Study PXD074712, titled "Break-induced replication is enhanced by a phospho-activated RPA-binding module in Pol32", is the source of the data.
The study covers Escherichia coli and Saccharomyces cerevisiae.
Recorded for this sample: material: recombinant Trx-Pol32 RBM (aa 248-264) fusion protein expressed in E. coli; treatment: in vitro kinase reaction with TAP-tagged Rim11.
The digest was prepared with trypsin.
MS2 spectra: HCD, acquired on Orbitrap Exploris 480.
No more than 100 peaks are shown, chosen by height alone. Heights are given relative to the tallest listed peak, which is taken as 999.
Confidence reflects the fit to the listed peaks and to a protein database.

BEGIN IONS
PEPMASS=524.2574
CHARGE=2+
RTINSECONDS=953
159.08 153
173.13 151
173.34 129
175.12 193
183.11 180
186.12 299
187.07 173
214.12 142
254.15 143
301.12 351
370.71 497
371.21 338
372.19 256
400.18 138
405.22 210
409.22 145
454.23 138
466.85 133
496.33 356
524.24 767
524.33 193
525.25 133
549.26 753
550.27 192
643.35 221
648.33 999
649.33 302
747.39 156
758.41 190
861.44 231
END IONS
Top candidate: GENVVGSETR (prob. 99%)
PTMs: none | Calculated mass: 1046.4993 Da | Precursor error: +0.9 ppm | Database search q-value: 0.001 | Protein: Protein RecA (recA, P0A7G8) | Residues: 235-244 | Observed mass: 1046.500 Da | Peptide ends: one end was not made by the enzyme | Order taken from the database: G1-E2, G6-T9
Marked peaks: 159.08 [a2] | 175.12 [y1] | 186.12 [int(NV-CO)] | 187.07 [b2] | 214.12 [int(NV)] | 301.12 [b3] | 400.18 [b4] | 549.26 [y5] | 550.27 [y5 M+1] | 648.33 [y6] | 649.33 [y6 M+1] | 747.39 [y7] | 861.44 [y8]